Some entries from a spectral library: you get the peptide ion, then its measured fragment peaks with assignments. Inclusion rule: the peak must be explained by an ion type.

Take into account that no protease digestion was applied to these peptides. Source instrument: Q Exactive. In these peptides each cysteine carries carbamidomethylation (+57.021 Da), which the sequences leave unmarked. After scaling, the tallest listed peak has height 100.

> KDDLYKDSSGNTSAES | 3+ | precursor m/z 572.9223
peak 1223.558 7 = b11
peak 965.460 6 = b8
peak 763.397 6 = b6
peak 733.334 20 = b14-NH3++
peak 732.832 7 = b14-H2O++
peak 697.316 15 = b13-H2O++
peak 679.800 7 = y13++
peak 662.805 5 = b12++
peak 653.799 26 = b12-H2O++
peak 635.305 53 = b5
peak 612.278 5 = b11++
peak 607.309 20 = a5
peak 555.263 6 = b10++
peak 472.241 32 = b4
peak 444.246 6 = a4
peak 407.193 7 = internal YKD
peak 359.156 18 = b3
peak 344.145 4 = internal DDL
peak 341.146 5 = b3-H2O
peak 288.119 19 = y3-H2O
peak 273.121 4 = internal GNT
peak 244.130 26 = b2
peak 235.092 3 = y2
peak 226.118 7 = b2-H2O
peak 217.082 100 = y2-H2O
peak 216.098 7 = internal NT
peak 201.087 35 = internal AE
peak 198.088 5 = internal NT-H2O
peak 175.072 5 = internal SS
peak 173.092 14 = internal AE-CO
peak 171.077 20 = b3-H2O++
peak 159.077 6 = internal SA
Confidence: near certain

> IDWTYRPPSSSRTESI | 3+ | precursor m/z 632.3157
peak 1463.715 1 = y13-NH3
peak 1362.672 2 = y12-NH3
peak 1199.603 2 = y11-NH3
peak 1060.528 38 = y10
peak 1042.518 2 = y10-H2O
peak 963.475 6 = y9
peak 891.427 76 = y15++
peak 882.422 7 = b15++
peak 866.423 4 = y8
peak 833.913 100 = y14++
peak 824.908 10 = y14-H2O++
peak 740.874 76 = y13++
peak 731.868 5 = y13-H2O++
peak 690.350 44 = y12++
peak 681.345 2 = y12-H2O++
peak 608.818 9 = y11++
peak 607.298 7 = internal WTYR
peak 600.306 2 = y11-NH3++
peak 530.768 9 = y10++
peak 516.247 1 = b4
peak 482.242 2 = y9++
peak 421.220 5 = internal TYR
peak 415.197 2 = b3
peak 403.161 2 = internal DWT
peak 385.149 2 = internal DWT-H2O
peak 369.177 1 = internal PPSS
peak 320.172 4 = internal YR
peak 302.114 4 = internal DW
peak 288.134 2 = internal WT
peak 274.119 4 = internal DW-CO
peak 265.118 2 = internal TY
peak 260.139 2 = internal WT-CO
peak 237.123 3 = internal TY-CO
peak 229.118 15 = b2
peak 219.134 3 = y2
peak 201.124 19 = a2
peak 159.092 47 = imm W
Confidence: near certain

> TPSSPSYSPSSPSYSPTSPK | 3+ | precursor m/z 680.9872
peak 1050.504 11 = y10
peak 973.418 21 = b10-H2O
peak 963.478 100 = y9
peak 945.463 12 = y9-H2O
peak 866.426 65 = y8
peak 807.353 32 = b8
peak 789.345 27 = b8-H2O
peak 779.397 36 = y7
peak 720.320 8 = b7
peak 702.308 10 = b7-H2O
peak 616.331 38 = y6
peak 539.246 7 = b6-H2O
peak 529.298 54 = y5
peak 482.242 58 = y9++
peak 435.188 12 = internal SPSY
peak 373.172 8 = b4
peak 355.161 8 = b4-H2O
peak 272.125 7 = internal PSS
peak 268.130 9 = b3-H2O
peak 254.114 39 = internal PSS-H2O
peak 244.166 30 = y2
peak 199.108 10 = b2
peak 185.092 39 = internal PS
peak 171.113 6 = a2
peak 167.082 28 = internal PS-H2O
peak 157.097 38 = y3-H2O++
Confidence: near certain

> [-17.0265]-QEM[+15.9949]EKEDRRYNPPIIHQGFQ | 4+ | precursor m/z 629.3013
peak 1018.487 29 = b16++
peak 1009.981 9 = b16-NH3++
peak 949.958 100 = b15++
peak 941.451 9 = b15-NH3++
peak 893.417 57 = b14++
peak 889.323 13 = b7
peak 825.329 10 = b7-CH4SO
peak 790.045 10 = b19+++
peak 774.300 10 = b6
peak 741.020 34 = b18+++
peak 739.820 25 = b11++
peak 731.307 12 = b11-NH3++
peak 729.368 16 = y6
peak 722.349 30 = b17+++ isotope
peak 722.016 12 = b17+++
peak 709.697 11 = y17+++
peak 679.328 25 = b16+++
peak 633.642 12 = b15+++
peak 625.045 11 = p-NH3++++
peak 616.284 6 = y5
peak 595.945 9 = b14+++
peak 558.253 10 = b13+++
peak 525.901 37 = b12+++
peak 493.552 10 = b11+++
peak 461.215 11 = y4-H2O
peak 388.118 11 = b3
peak 333.156 16 = y3-H2O
peak 294.145 29 = y2
peak 277.118 13 = y2-NH3
peak 147.077 76 = y1
Confidence: near certain